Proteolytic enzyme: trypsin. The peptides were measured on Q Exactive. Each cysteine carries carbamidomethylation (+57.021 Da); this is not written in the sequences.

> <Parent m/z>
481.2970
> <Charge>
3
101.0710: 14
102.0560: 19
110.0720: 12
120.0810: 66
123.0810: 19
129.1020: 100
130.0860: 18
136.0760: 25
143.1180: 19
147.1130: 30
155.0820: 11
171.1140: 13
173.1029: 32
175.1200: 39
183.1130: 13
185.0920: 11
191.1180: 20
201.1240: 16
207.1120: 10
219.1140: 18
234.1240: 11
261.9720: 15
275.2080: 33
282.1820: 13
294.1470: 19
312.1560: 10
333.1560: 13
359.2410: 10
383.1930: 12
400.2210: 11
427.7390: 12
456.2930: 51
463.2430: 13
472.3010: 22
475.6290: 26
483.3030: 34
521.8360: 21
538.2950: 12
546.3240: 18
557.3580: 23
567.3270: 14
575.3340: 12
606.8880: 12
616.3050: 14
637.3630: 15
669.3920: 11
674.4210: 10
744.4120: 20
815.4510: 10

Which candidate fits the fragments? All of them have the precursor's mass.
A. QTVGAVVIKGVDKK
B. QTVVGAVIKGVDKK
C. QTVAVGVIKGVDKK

C fits best. Matched b and y ions: 6 for A, 6 for B and 9 for C.

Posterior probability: 99%
Fragment matches: 129.1020 [y1-H2O]; 275.2080 [y2]; 147.1130 [y1]; 557.3580 [y11++]; 472.3010 [y9++]; 521.8360 [y10++]; 130.0860 [y1-NH3]; 546.3240 [y5]; 637.3630 [b7-H2O]; 101.0710 [a1]; 383.1930 [b4-NH3]; 538.2950 [b6-H2O]; 606.8880 [y12++]; 575.3340 [b12-H2O++]; 400.2210 [b4]; 312.1560 [b3-NH3]; 674.4210 [y6]